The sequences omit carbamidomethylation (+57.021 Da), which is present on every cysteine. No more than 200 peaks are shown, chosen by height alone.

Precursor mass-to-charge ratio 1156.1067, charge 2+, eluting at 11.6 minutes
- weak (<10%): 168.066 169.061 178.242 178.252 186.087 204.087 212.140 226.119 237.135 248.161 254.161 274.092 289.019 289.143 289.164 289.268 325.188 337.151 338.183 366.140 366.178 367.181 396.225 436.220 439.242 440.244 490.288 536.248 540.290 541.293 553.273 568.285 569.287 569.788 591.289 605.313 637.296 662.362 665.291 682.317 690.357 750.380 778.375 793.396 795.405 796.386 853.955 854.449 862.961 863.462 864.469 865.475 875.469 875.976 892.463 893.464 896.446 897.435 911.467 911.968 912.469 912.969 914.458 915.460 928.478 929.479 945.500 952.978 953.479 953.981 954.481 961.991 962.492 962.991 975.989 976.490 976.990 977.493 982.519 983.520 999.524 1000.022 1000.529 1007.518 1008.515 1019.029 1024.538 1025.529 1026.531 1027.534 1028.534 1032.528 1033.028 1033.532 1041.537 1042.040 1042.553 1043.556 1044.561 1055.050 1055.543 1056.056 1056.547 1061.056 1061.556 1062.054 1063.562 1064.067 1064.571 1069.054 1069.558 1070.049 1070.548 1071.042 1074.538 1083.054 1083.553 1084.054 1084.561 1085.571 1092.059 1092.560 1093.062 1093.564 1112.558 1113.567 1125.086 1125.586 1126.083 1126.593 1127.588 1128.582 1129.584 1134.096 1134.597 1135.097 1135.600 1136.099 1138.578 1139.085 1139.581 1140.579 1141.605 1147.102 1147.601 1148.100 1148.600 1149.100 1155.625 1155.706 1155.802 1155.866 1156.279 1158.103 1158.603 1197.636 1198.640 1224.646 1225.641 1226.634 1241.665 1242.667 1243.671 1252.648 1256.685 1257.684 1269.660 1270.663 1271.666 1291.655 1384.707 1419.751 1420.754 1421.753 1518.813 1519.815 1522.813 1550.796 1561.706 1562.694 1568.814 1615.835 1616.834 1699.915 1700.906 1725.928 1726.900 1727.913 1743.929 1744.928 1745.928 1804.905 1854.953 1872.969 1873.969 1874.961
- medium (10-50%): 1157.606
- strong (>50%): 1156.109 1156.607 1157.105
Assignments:
| m/z | ion |
|---|---|
| 248.16 | y2+ |
| 490.29 | y4+ |
| 605.31 | y5+ |
| 945.50 | y8+ |
| 1042.55 | y9+ |
| 1256.69 | y11+ |
| 1419.75 | y12+ |
| 1518.81 | y13+ |
| 1743.93 | y15+ |
| 1872.97 | y16+ |
| 1063.56 | y18++ |
| 186.09 | b2+ |
| 439.24 | b4+ |
| 568.29 | b5+ |
| 793.40 | b7+ |
| 892.46 | b8+ |
| 1269.66 | b11+ |
| 1550.80 | b14+ |
| 853.96 | b15++ |
| 911.47 | b16++ |
| 975.99 | b17++ |
| 1032.53 | b18++ |
| 1083.05 | b19++ |
| 928.48 | y8-NH3+ |
| 1024.54 | y9-H2O+ |
| 1025.53 | y9-NH3+ |
| 1725.93 | y15-H2O+ |
| 1726.90 | y15-NH3+ |
| 863.46 | y15-H2O++ |
| 1854.95 | y16-H2O+ |
| 1055.05 | y18-NH3++ |
| 169.06 | b2-NH3+ |
| 1804.91 | b16-NH3+ |
| 1074.54 | b19-NH3++ |
| 540.29 | a5+ |
| 864.47 | a8+ |
| 1241.67 | a11+ |
| 1147.10 | precursor-H2O++ |
| 1147.60 | precursor-NH3++ |
| 1156.11 | precursor++ |
| 226.12 | int(QP) |
| 254.16 | int(PR) |
| 325.19 | int(PQV) |
| 553.27 | int(PPSRD) |
| 682.32 | int(PPSRDE) |
| 440.24 | b4+ 13C |
| 541.29 | a5+ 13C |
| 569.29 | b5+ 13C |
| 865.48 | a8+ 13C |
| 893.46 | b8+ 13C |
| 911.97 | b16++ 13C |
| 912.47 | b16++ 13C2 |
| 912.97 | b16++ 13C3 |
| 929.48 | y8-NH3+ 13C |
| 976.49 | b17++ 13C |
| 976.99 | b17++ 13C2 |
| 977.49 | b17++ 13C3 |
| 1026.53 | y9-NH3+ 13C |
| 1027.53 | y9-NH3+ 13C2 |
| 1028.53 | y9-NH3+ 13C3 |
| 1033.03 | b18++ 13C |
| 1033.53 | b18++ 13C2 |
| 1043.56 | y9+ 13C |
| 1044.56 | y9+ 13C2 |
| 1055.54 | y18-NH3++ 13C |
| 1064.07 | y18++ 13C |
| 1064.57 | y18++ 13C2 |
| 1083.55 | b19++ 13C |
| 1084.05 | b19++ 13C2 |
| 1084.56 | b19++ 13C3 |
| 1148.10 | precursor-NH3++ 13C |
| 1148.60 | precursor-NH3++ 13C2 |
| 1149.10 | precursor-NH3++ 13C3 |
| 1156.61 | precursor++ 13C |
| 1157.11 | precursor++ 13C2 |
| 1157.61 | precursor++ 13C3 |
| 1242.67 | a11+ 13C |
| 1243.67 | a11+ 13C2 |
| 1257.68 | y11+ 13C |
| 1270.66 | b11+ 13C |
| 1271.67 | b11+ 13C2 |
| 1420.75 | y12+ 13C |
| 1421.75 | y12+ 13C2 |
| 1519.82 | y13+ 13C |
| 1727.91 | y15-NH3+ 13C |
| 1744.93 | y15+ 13C |
| 1745.93 | y15+ 13C2 |
| 1873.97 | y16+ 13C |
| 1874.96 | y16+ 13C2 |
Shortlist:
* GQPREPQVYTLPPSRDELTK (prob. 99%)
Elemental formula: C101H163N29O33
Calculated monoisotopic mass: 2310.1968 Da
Intensity explained: 89%
Bond coverage: 14 of 19
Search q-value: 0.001
Stretches of unproven order: G1-Q2, P3-R4, P6-Q7, T10-L11, P13-S14

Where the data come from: The material is from Homo sapiens. Recorded for this sample: material: blood plasma IgG; clinical group: healthy control. The sample was digested using trypsin. How were the spectra acquired? On Orbitrap Fusion Lumos, using HCD.